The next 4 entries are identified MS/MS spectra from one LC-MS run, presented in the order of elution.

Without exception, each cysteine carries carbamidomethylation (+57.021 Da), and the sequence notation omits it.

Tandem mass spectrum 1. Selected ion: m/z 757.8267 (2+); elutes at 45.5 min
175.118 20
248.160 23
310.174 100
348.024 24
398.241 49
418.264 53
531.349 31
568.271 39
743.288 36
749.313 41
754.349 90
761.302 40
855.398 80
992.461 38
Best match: FGTGCHTWSGNYK
Confidence: fairly confident, 90%
Other possibilities: none found
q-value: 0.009
Peak assignments:
y2 310.17
y5 568.27
b7-H2O 743.29
precursor-NH3 2+ 749.31
y6 754.35
b7 761.30
y7 855.40
y8 992.46

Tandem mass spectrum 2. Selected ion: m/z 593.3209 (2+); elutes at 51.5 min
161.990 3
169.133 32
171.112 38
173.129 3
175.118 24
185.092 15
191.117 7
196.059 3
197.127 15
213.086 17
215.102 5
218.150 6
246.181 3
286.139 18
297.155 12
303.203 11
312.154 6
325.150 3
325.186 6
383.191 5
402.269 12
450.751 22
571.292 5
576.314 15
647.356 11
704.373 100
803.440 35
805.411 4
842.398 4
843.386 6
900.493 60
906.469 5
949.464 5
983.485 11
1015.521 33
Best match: AVDPVGACVGIK
Confidence: fairly confident, 95%
Other possibilities: none found
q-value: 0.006
Peak assignments:
internal-PV-CO 169.13
b2 171.11
internal-DP-CO 185.09
internal-PV 197.13
internal-DP 213.09
internal-VD 215.10
b3 286.14
internal-VDP 312.15
internal-PVGA 325.19
b4 383.19
y9 2+ 450.75
y5 576.31
y6 647.36
y7 704.37
y8 803.44
y9 900.49
y10 1015.52

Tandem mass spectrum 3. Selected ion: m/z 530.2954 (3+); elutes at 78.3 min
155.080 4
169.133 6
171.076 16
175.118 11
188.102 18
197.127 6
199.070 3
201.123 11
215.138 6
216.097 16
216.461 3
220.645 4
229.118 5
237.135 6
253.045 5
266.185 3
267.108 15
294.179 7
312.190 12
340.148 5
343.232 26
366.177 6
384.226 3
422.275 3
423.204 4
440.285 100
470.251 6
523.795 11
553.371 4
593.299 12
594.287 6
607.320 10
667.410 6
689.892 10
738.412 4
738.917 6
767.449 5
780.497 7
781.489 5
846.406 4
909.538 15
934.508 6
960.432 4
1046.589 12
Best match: NTDIVHELNLPPVK
Confidence: confident, 99%
Other possibilities: none found
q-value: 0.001
Peak assignments:
internal-PV-CO 169.13
a2 188.10
internal-PV 197.13
b2-NH3 199.07
internal-DI-CO 201.12
b2 216.10
y4 2+ 220.65
internal-DI 229.12
internal-VH 237.14
internal-HE 267.11
internal-PPV 294.18
y3 343.23
internal-VHE 366.18
y4-H2O 422.28
y4 440.29
y9 2+ 523.80
y5 553.37
y6 667.41
y7 780.50
y8 909.54
y9 1046.59

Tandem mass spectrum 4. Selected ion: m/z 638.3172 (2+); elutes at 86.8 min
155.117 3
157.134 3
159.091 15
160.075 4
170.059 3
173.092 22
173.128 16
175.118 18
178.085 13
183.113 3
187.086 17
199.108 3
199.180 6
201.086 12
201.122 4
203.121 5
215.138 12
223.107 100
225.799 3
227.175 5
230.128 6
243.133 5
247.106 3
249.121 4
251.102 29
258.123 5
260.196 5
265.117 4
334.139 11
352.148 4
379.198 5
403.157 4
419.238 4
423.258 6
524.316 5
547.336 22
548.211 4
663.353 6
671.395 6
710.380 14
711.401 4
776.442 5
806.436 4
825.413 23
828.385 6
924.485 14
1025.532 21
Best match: SYTVDWTYLK
Confidence: confident, 98%
Other possibilities: none found
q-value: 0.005
Peak assignments:
imm(W) 159.09
internal-TV-CO 173.13
internal-TV-H2O 183.11
internal-TV 201.12
a2 223.11
internal-YT-H2O 247.11
b2 251.10
y2 260.20
internal-YT 265.12
b3-H2O 334.14
b3 352.15
internal-DWT 403.16
y3 423.26
y4 524.32
y5 710.38
y6 825.41
y7 924.49
y8 1025.53

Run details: Sample origin: Nitrospira marina Nb-295. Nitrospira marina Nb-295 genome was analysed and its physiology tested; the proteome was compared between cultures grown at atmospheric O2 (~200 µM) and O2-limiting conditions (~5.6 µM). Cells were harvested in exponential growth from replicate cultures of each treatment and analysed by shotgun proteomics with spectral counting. Conditions of this sample: strain: Nb-295; material: cells. enzyme=trypsin. The measurements were made on Q Exactive.